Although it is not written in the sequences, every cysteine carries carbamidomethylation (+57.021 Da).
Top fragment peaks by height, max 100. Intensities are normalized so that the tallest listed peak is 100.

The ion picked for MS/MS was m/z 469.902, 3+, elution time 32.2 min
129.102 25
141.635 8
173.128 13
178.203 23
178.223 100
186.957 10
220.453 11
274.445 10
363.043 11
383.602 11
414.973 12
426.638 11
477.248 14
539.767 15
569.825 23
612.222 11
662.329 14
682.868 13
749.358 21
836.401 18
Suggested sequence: LSEK(gg)SSGQMAQK [90%]
PTMs: a diglycine remnant of ubiquitin on K4 | Monoisotopic mass: 1406.6824 Da | Explained intensity: 32% | Protein: Kinesin-like protein KIF20B (KIF20B, Q96Q89) | Protein's organism: Homo sapiens | Measured neutral mass: 1406.684 Da | Order not shown by the fragments: L1-E3, G7-Q8, M9-K12
Peaks accounted for: 477.248 (y4); 662.329 (y6 +GQ); 749.358 (y7 +S); 836.401 (y8 +S); 539.767 (y9++ +K(gg)); 129.102 (y1-H2O); 173.128 (a2)

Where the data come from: The sample was obtained from Homo sapiens. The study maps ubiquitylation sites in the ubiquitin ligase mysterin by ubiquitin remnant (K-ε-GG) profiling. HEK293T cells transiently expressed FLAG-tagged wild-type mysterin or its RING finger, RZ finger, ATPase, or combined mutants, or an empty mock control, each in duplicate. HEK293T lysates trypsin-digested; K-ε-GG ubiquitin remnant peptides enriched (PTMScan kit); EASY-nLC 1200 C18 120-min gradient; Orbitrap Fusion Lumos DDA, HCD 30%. The proteins were cleaved with trypsin. Measured on Orbitrap Fusion Lumos (HCD).